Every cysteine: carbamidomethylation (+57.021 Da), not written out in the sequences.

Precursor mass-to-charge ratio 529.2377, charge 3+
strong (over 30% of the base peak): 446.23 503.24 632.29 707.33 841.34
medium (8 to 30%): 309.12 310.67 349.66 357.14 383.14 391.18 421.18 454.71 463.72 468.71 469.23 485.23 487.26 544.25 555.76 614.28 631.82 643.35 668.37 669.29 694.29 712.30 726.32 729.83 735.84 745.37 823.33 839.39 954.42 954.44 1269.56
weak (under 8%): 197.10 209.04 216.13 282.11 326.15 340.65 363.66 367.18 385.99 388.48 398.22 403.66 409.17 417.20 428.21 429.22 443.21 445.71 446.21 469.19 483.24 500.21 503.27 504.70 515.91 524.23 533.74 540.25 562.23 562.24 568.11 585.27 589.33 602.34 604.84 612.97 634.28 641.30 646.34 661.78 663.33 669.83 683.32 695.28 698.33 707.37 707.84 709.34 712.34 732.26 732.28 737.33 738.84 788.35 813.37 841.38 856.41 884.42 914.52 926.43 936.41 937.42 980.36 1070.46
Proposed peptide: DGGGRGPDELEGPDSK
Probability correct: 0.99
Formula: C63H100N20O28; Explained intensity: 49%; Protein match: Protein PRRC2A (PRRC2A, P48634); Protein's organism: Homo sapiens; Order taken from the database: G3-R5, G6-D8, P13-K16
What each peak is: GPDS internal at 357.14 | b9++ at 421.18 | b5 at 443.21 | y4 at 446.23 | b10-H2O++ at 468.71 | y5-H2O at 485.23 | y5 at 503.24 | b12-NH3++ at 562.24 | y6-H2O at 614.28 | y6 at 632.29 | y12-H2O++ at 641.30 | b8-H2O at 694.29 | b8-NH3 at 695.28 | y14-H2O++ at 698.33 | y14++ at 707.33 | b8 at 712.30 | y15++ at 735.84 | y7 at 745.37 | b9-H2O at 823.33 | b9 at 841.34 | y8-H2O at 856.41 | a10 at 926.43 | b10-H2O at 936.41 | b10-H2O 13C at 937.42 | b10 at 954.42

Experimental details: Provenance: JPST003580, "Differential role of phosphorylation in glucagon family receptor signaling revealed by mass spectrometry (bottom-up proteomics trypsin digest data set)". Sample origin: Homo sapiens. The peptides come from proteins digested with trypsin.